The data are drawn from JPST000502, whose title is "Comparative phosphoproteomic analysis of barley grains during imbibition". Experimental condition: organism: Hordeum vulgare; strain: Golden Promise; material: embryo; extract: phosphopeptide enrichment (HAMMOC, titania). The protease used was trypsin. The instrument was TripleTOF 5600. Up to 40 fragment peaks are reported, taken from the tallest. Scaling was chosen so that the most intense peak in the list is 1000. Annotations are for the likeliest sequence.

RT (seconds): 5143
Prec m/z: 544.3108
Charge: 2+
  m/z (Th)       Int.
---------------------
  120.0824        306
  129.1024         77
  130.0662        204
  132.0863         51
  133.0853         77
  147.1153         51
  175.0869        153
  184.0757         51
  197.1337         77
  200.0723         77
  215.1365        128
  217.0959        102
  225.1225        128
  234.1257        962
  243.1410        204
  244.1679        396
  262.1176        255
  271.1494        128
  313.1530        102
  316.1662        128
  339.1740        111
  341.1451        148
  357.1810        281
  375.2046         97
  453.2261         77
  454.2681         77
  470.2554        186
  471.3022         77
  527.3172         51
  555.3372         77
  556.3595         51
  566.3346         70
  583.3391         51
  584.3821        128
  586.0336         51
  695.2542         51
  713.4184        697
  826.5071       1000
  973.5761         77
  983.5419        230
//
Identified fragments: F immonium (120.0824) | y1-18 (129.1024) | y1 (147.1153) | a2 (234.1257) | y2 (244.1679) | b2 (262.1176) | int. ELN (357.1810) | b3 (375.2046) | y4-17 (454.2681) | y5 (584.3821) | y6 (713.4184) | y7 (826.5071) | y8 (973.5761)
Top hit: NFLELNLPK
Assignment confidence: 99%
Formula: C51H82N12O14
Precursor mass error: -0.3 ppm
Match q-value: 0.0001
Measured neutral mass: 1086.607 Da
Residues whose order the peaks leave open: L5-L7